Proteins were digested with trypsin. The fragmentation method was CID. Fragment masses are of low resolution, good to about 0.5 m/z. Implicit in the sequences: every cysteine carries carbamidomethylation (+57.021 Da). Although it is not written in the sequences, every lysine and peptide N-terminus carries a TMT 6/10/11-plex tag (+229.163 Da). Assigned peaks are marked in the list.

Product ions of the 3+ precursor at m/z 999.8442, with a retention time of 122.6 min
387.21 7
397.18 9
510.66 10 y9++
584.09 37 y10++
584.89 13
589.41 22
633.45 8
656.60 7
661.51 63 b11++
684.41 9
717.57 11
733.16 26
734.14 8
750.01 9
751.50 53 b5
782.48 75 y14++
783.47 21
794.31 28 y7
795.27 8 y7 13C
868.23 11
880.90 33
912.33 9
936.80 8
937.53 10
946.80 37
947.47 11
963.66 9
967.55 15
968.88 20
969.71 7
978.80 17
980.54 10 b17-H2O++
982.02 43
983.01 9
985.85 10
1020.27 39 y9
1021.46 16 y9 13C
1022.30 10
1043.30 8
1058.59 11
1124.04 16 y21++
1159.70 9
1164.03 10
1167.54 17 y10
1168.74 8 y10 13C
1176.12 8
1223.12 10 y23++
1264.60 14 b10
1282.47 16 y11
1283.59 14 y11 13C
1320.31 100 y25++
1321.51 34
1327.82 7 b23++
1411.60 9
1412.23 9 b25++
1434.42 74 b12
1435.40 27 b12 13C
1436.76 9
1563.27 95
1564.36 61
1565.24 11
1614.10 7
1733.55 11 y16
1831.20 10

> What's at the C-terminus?
Residue: arginine (R).

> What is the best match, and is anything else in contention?
EPPPTPPGYVGIPIADFPEGPCHPAR 99%